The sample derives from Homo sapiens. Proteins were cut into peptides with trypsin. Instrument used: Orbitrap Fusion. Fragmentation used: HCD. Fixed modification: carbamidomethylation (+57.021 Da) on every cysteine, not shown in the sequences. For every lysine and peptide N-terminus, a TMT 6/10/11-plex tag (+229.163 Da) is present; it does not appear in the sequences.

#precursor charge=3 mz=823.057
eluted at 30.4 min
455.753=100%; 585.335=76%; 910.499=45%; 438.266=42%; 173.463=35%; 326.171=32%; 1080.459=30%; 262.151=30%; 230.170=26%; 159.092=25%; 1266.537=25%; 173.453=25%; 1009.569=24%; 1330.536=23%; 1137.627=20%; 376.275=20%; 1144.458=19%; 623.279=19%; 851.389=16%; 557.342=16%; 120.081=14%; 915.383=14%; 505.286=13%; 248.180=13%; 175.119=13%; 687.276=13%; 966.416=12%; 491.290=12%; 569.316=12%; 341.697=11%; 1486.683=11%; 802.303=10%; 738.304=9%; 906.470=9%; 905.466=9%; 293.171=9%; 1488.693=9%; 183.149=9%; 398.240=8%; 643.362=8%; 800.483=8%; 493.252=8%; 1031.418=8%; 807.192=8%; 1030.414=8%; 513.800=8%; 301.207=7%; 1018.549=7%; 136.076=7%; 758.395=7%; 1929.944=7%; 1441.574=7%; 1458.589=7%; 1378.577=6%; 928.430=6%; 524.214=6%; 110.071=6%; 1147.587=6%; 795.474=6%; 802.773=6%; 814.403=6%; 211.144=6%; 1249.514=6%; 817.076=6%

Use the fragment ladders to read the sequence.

Neutral mass 2466.149 Da (precursor m/z 823.057, 3+).

The y ladder begins at 19.018 (water plus a proton) and is read from the C-terminus:
y1 175.119: +156.101 = R
y2 262.151: +87.032 = S
y4 524.214: +262.063 = a gap that may be D + M(+15.99), or M + M (this step gives no order)
y5 687.276: +163.062 = Y
y6 802.303: +115.027 = D
y7 915.383: +113.080 = L/I
y8 1030.414: +115.031 = D
y9 1144.458: +114.044 = N
y10 1330.536: +186.078 = W
y11 1458.589: +128.053 = Q
Last y ion to MH+: 1008.57 = a stretch that the mass alone does not identify

b ions in order from the N-terminus, measured from a proton (1.007):
b1 301.207: +300.200 = A with the terminal +229.16
b2 438.266: +137.059 = H
b3 585.335: +147.069 = F
b5 795.474: +210.139 = a gap that may be L/I + P (this step gives no order)
b6 910.499: +115.025 = D
b7 1009.569: +99.070 = V
b8 1137.627: +128.058 = Q

That gives AHF[210.139]DVQWNDLDY[262.063]SR; these steps do not settle the rest. L is written for L/I.

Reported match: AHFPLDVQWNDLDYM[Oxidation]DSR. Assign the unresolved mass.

Gap 210.139 -> PL (210.137)
Gap 262.063 -> M[Oxidation]D (262.062)
Its calculated mass is 2466.148 Da, and the precursor gives 2466.149.

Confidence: confident, 99%
Marked peaks: 110.071 (H immonium), 120.081 (F immonium), 136.076 (Y immonium), 159.092 (W immonium), 175.119 (y1), 183.149 (PL-CO internal), 211.144 (PL internal), 230.170 (tag ion), 262.151 (y2), 293.171 (b3++), 301.207 (b1), 326.171 (PLD internal), 341.697 (b4++), 398.240 (b5++), 438.266 (b2), 455.753 (b6++), 505.286 (b7++), 524.214 (y4), 557.342 (a3), 569.316 (b8++), 585.335 (b3), 623.279 (y5-CH4SO), 687.276 (y5), 738.304 (y6-CH4SO), 795.474 (b5), 802.303 (y6), 851.389 (y7-CH4SO), 910.499 (b6), 915.383 (y7), 966.416 (y8-CH4SO), 1009.569 (b7), 1030.414 (y8), 1031.418 (y8 iso1), 1080.459 (y9-CH4SO), 1137.627 (b8), 1144.458 (y9), 1266.537 (y10-CH4SO), 1330.536 (y10), 1441.574 (y11-NH3), 1458.589 (y11)